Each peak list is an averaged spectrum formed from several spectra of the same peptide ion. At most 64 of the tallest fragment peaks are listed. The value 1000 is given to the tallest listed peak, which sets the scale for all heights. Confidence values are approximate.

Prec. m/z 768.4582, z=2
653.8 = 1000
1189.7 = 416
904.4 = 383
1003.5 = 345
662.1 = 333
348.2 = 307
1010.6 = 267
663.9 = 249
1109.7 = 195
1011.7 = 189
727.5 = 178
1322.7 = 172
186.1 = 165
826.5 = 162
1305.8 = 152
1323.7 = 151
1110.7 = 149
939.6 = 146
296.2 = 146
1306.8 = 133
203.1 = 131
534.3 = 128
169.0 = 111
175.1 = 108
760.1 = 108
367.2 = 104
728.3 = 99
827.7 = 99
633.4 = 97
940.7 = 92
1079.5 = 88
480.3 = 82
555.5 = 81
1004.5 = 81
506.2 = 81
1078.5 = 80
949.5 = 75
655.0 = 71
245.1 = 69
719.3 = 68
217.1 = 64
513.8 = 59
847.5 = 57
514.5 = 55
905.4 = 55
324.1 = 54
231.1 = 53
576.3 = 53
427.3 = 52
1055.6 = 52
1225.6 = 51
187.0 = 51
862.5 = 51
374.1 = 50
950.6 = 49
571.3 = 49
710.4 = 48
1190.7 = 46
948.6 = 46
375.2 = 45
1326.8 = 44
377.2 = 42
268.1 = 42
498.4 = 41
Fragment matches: 727.5 = y7+; 826.5 = y8+; 939.6 = y9+; 1010.6 = y10+; 1109.7 = y11+; 555.5 = y11++; 1305.8 = y13+; 653.8 = y13++; 231.1 = b2+; 427.3 = b4+; 186.1 = y2-H2O+; 203.1 = a2+; 498.4 = a5+; 728.3 = y7+ M+1; 827.7 = y8+ M+1; 940.7 = y9+ M+1; 1011.7 = y10+ M+1; 1110.7 = y11+ M+1; 1306.8 = y13+ M+1
Best match: MVPVVALVGRPNVGK
How sure: 99%
Mods: none
Explained intensity: 41%
Bond coverage: 6 of 14
Source protein: GTPase Der (der, P0A6P5)
Residues: 1-15
Order taken from the database: M1-V2, P3-V4, G9-K15

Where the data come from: The sample derives from Escherichia coli. The experiment used HCD for fragmentation. The fragment scans are low resolution (about ±0.5 m/z).